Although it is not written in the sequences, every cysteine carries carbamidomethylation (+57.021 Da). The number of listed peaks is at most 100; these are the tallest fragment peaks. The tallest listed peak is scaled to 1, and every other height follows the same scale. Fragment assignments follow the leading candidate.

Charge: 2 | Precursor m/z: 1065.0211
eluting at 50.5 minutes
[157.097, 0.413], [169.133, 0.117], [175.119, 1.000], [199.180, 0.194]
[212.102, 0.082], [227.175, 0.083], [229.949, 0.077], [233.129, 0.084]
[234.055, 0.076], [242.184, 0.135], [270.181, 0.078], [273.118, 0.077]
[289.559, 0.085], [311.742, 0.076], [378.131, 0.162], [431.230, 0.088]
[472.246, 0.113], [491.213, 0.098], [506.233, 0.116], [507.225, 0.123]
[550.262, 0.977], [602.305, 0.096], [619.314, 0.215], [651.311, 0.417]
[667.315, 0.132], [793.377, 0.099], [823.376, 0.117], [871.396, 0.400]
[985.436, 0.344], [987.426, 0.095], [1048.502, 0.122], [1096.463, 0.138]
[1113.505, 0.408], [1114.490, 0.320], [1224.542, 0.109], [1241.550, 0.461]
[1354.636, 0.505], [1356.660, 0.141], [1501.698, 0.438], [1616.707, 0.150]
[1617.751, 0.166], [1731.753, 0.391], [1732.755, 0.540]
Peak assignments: y1 +R 175.12, y4 +PYD 550.26, y5 +T 651.31, y7 +GY 871.40, y8 +N 985.44, y9 +Q 1113.51, y10 +Q 1241.55, y11 +L 1354.64, y12 +F 1501.70, y14 +DD 1731.75, b1 +(carb)-L 157.10, b2 +I 270.18, y2-NH3 273.12, y9-NH3 1096.46, a2 242.18, int. DDF 378.13, int. DDFL 491.21, y14 isotope 1732.76
Peptide call: (carb)-LIKDDFLQQNGYTPYDR
Est. probability: 99%
Explained intensity: 69% | Protein: V-type proton ATPase catalytic subunit A (ATP6V1A, P38606)

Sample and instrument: The sample was prepared from Homo sapiens. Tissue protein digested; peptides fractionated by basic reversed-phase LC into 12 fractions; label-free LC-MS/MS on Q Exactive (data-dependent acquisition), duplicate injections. Sample details: material: lung tissue; clinical group: lung squamous cell carcinoma tumor; method: label-free LC-MS/MS, Q Exactive, basic reversed-phase fractionation; fraction: bRPLC fraction 11. The digest was prepared with trypsin. Fragmentation was done with HCD.